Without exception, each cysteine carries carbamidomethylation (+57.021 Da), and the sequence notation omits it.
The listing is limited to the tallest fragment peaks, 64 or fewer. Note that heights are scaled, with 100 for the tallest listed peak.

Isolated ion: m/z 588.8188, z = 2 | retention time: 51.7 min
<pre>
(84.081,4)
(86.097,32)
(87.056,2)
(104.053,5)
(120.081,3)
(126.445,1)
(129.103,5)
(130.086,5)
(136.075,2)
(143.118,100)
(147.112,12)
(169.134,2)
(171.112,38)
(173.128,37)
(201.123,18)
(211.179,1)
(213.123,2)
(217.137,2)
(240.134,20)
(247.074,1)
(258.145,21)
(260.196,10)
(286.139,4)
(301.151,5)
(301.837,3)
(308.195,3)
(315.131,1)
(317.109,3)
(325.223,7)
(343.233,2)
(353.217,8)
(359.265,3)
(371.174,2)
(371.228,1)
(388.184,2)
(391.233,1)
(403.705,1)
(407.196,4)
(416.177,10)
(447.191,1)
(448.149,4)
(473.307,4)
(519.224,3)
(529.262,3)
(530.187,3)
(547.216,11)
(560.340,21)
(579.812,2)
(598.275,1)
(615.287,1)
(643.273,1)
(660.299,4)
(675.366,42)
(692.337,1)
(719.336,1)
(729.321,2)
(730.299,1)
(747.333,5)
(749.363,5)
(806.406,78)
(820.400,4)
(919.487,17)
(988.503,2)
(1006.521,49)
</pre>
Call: GISLMDSNVIK (prob. 0.99)
Chemical formula: C50H89N13O17S
Calculated monoisotopic mass: 1175.6220 Da
Matched intensity: 87%
Backbone bonds with an ion: 9 of 10
Protein: Glycogen debranching enzyme (SMACR_01428, A0A8S8ZXT7)
Measured neutral mass: 1175.623 Da
Order not shown by the fragments: G1-I2
Assigned peaks:
<pre>
(84.081,4) (imm K-17)
(86.097,32) (imm L/I)
(87.056,2) (imm N)
(104.053,5) (imm M)
(120.081,3) (none)
(126.445,1) (none)
(129.103,5) (y1-18)
(130.086,5) (y1-17)
(136.075,2) (none)
(143.118,100) (a2)
(147.112,12) (y1)
(169.134,2) (none)
(171.112,38) (b2)
(173.128,37) (internal IS-28)
(201.123,18) (internal IS)
(211.179,1) (none)
(213.123,2) (none)
(217.137,2) (none)
(240.134,20) (b3-18)
(247.074,1) (internal MD)
(258.145,21) (b3)
(260.196,10) (y2)
(286.139,4) (none)
(301.151,5) (internal SNV)
(301.837,3) (none)
(308.195,3) (none)
(315.131,1) (none)
(317.109,3) (internal DSN)
(325.223,7) (none)
(343.233,2) (a4)
(353.217,8) (b4-18)
(359.265,3) (y3)
(371.174,2) (none)
(371.228,1) (b4)
(388.184,2) (none)
(391.233,1) (none)
(403.705,1) (y7^2+)
(407.196,4) (none)
(416.177,10) (internal DSNV)
(447.191,1) (internal SLMD)
(448.149,4) (internal MDSN)
(473.307,4) (y4)
(519.224,3) (none)
(529.262,3) (none)
(530.187,3) (none)
(547.216,11) (none)
(560.340,21) (y5)
(579.812,2) (precursor-18^2+)
(598.275,1) (none)
(615.287,1) (none)
(643.273,1) (none)
(660.299,4) (none)
(675.366,42) (y6)
(692.337,1) (none)
(719.336,1) (none)
(729.321,2) (none)
(730.299,1) (none)
(747.333,5) (none)
(749.363,5) (none)
(806.406,78) (y7)
(820.400,4) (none)
(919.487,17) (y8)
(988.503,2) (y9-18)
(1006.521,49) (y9)
</pre>
Likely also present: GIDAAGWVMEK, charge 2, m/z 588.79; its peaks: b3 286.139, y3 407.196, y6 749.363, y7 820.400

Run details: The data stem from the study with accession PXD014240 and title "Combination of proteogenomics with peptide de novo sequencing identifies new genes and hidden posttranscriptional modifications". The sample under study is from Sordaria macrospora. Recorded for this sample: strain: R19027 (wild type); genotype: wild type; genome: PRJNA391581; material: mycelium; time: 7 days; medium: BMM liquid medium; method: trypsin digestion, pH 8. The peptides result from digestion with trypsin.